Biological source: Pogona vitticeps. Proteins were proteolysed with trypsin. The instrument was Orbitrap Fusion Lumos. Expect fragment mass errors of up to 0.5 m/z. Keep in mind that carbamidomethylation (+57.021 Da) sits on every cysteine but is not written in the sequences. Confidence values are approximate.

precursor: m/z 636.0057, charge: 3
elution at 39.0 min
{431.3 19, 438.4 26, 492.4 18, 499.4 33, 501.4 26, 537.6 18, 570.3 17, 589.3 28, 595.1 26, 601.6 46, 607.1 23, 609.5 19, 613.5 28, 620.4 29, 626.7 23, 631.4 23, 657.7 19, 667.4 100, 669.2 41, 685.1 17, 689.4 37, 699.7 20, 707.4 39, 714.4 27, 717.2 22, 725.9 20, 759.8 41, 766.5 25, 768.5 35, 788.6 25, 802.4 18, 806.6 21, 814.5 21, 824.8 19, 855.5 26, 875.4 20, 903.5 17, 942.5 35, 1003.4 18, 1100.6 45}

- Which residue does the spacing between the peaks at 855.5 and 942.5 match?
  The match is serine (S): gap 87.0, residue mass 87.0.

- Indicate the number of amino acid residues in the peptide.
  It contains 20 residues.

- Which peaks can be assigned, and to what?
  b5 492.4, y5 499.4, y6 570.3, b6 620.4, y7 667.4, b14^2 669.2, b7-H2O 689.4, b7 707.4, y8 768.5, b8 806.6, y9 855.5, y10 942.5, y12 1100.6

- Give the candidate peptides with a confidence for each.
  VHAALQSVSASSTPAPSPAK
Est. probability: 0.99